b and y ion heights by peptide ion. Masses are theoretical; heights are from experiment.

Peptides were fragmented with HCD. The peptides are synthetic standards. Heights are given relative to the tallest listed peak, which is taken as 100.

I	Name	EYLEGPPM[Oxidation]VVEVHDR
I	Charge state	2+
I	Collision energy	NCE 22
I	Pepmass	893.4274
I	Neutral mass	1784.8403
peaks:
1611.736 <4> b14
1496.709 <3> b13
1380.658 <12> y12
1359.650 <5> b12
1260.582 <5> b11
1251.615 <55> y11
1194.594 <42> y10
1131.539 <9> b10
1097.541 <13> y9
853.453 <10> y7
828.906 <9> y14++
754.384 <16> y6
747.375 <45> y13++
690.832 <29> y12++
655.316 <22> y5
626.311 <57> y11++
597.800 <100> y10++
592.261 <9> b5
535.240 <16> b4
526.273 <14> y4
427.205 <30> y3
406.197 <17> b3
293.113 <29> b2
290.146 <10> y2
175.119 <13> y1

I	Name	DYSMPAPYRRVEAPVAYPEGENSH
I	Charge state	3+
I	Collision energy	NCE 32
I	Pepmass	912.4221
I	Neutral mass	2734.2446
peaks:
1290.595 <17> b23++
1247.079 <18> b22++
1229.084 <5> y22++
1190.057 <28> b21++
1125.536 <9> b20++
1120.048 <11> y20++
1097.025 <21> b19++
1032.504 <4> b18++
1003.412 <4> y9
983.978 <47> b17++
932.374 <5> y8
902.446 <24> b16++
866.927 <10> b15++
769.311 <24> y7
768.867 <6> b13++
733.348 <17> b12++
672.258 <2> y6
619.293 <4> b10++
543.216 <13> y5
497.170 <3> b4
366.130 <16> b3
357.152 <11> y3
279.098 <8> b2
243.109 <31> y2
156.077 <100> y1

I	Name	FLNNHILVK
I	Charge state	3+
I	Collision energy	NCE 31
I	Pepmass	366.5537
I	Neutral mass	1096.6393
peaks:
837.494 <11> y7
739.389 <3> b6
723.451 <10> y6
626.305 <8> b5
609.408 <17> y5
489.246 <2> b4
475.793 <12> y8++
472.349 <24> y4
419.251 <25> y7++
362.229 <13> y6++
359.265 <32> y3
313.656 <2> b5++
305.208 <11> y5++
261.160 <8> b2
246.181 <44> y2
147.113 <100> y1

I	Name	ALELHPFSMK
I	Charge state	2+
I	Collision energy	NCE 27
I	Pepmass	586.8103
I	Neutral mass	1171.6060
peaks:
988.492 <63> y8
859.449 <35> y7
746.365 <55> y6
609.307 <100> y5
564.314 <40> b5
551.292 <30> y9++
494.750 <41> y8++
430.228 <8> y7++
427.255 <6> b4
365.185 <7> y3
314.171 <51> b3
185.128 <44> b2
147.113 <48> y1

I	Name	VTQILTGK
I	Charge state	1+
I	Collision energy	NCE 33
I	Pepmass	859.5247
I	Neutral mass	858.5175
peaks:
760.456 <9> y7
659.409 <13> y6
656.398 <5> b6
555.350 <11> b5
531.350 <27> y5
442.266 <71> b4
418.266 <66> y4
329.182 <100> b3
305.182 <62> y3
204.134 <15> y2
201.123 <8> b2
147.113 <6> y1

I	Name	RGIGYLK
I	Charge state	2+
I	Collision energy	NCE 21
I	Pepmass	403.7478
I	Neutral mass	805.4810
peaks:
660.383 <100> b6
650.387 <3> y6
547.299 <70> b5
480.282 <2> y4
423.260 <1> y3
384.235 <9> b4
327.214 <1> b3
274.153 <2> b5++
260.197 <17> y2
147.113 <68> y1